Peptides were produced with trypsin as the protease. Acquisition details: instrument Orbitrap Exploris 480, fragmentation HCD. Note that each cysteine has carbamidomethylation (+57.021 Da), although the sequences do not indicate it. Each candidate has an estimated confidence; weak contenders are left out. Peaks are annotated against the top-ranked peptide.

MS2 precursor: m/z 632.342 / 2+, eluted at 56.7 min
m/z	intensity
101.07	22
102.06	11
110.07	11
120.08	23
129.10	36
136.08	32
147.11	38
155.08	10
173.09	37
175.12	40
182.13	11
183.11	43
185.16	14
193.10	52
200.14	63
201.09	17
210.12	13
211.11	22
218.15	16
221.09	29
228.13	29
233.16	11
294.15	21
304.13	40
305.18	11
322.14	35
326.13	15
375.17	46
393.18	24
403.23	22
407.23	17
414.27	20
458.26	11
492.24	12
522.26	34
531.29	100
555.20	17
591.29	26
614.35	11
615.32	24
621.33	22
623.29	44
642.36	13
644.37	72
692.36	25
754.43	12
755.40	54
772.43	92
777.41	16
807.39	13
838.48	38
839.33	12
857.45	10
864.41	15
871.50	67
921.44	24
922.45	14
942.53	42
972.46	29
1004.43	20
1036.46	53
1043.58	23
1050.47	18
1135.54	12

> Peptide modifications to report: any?
Negative.

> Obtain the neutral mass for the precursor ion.
Neutral mass: 1262.669 Da; formula: (m/z − 1.00728) × 2.

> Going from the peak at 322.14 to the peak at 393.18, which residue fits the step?
The spacing comes out at 71.04. That corresponds to alanine (A), residue mass 71.04.

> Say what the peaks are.
101.07 Q immonium
129.10 y1-H2O
136.08 Y immonium
147.11 y1
155.08 internal TA-H2O
173.09 internal TA
193.10 a2
200.14 y2-H2O
218.15 y2
221.09 b2
228.13 internal VQ
294.15 a3
304.13 b3-H2O
322.14 b3
375.17 b4-H2O
393.18 b4
403.23 y4
492.24 b5
531.29 y6
644.37 y7
755.40 y8-NH3
772.43 y8
871.50 y9
942.53 y10
1043.58 y11

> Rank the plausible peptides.
GYTAVQLGAGQAK
Match confidence: 0.99

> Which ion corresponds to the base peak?
m/z 531.29, ion y6, the last 6 residues (GAGQAK), charge 1+.

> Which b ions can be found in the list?
b2, b3, b4 and b5.